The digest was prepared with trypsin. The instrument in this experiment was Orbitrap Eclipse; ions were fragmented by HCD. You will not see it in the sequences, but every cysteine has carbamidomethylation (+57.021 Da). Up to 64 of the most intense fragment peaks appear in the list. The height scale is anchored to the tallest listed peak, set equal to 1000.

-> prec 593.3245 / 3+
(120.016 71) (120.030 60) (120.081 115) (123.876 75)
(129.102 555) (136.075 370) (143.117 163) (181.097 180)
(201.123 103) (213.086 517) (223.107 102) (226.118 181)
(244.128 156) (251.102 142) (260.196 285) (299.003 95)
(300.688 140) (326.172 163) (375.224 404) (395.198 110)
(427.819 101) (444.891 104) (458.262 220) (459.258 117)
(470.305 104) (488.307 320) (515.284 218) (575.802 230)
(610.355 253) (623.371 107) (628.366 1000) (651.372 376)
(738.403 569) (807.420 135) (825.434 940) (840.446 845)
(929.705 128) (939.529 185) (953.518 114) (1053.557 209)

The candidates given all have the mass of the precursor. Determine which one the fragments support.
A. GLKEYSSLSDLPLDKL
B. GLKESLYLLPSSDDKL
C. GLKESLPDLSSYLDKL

Option C. Matched b and y ions stand at 3 for A, 5 for B and 11 for C.

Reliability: 99%
Fragment assignments:
y2	260.196
y3	375.224
y4	488.307
y5	651.372
y6	738.403
y7	825.434
y9	1053.557
y10^2	575.802
b5	515.284
b6	628.366
b8	840.446
y7-18	807.420
b6-18	610.355
a2	143.117
int SL	201.123
int PD	213.086
int SY-28	223.107
int DK	244.128
int SY	251.102
int LPD	326.172
int LKES	458.262
imm. Y	136.075